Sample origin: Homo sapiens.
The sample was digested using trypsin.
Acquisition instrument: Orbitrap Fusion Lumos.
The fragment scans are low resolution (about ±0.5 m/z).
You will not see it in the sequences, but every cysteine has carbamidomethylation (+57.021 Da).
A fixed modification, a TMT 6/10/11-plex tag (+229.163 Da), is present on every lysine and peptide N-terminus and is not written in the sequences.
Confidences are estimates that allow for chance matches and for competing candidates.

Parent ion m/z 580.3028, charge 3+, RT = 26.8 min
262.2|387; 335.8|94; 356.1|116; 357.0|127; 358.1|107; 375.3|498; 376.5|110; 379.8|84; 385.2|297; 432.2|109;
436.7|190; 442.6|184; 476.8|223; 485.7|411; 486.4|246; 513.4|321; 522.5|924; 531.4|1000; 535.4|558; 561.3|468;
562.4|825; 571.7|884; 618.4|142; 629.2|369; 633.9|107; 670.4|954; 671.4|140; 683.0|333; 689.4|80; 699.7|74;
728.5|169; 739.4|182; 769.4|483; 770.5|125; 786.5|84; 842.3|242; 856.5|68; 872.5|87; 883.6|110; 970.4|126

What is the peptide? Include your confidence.
1. EVLVVNS[Phospho]QGEISR [high, 99%]

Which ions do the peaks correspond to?
262.2 [y2], 375.3 [y3], 561.3 [y5], 689.4 [y6], 856.5 [y7], 970.4 [y8], 485.7 [y8^2], 535.4 [y9^2], 670.4 [b4], 769.4 [b5], 385.2 [b5^2], 883.6 [b6], 442.6 [b6^2], 618.4 [b9^2], 683.0 [b10^2], 739.4 [b11^2], 379.8 [y7-H3PO4^2], 872.5 [y8-H3PO4], 436.7 [y8-H3PO4^2], 633.9 [b10-H3PO4^2], 476.8 [b7-H3PO4^2 or y8-H2O^2], 671.4 [b4 M+1], 770.5 [b5 M+1]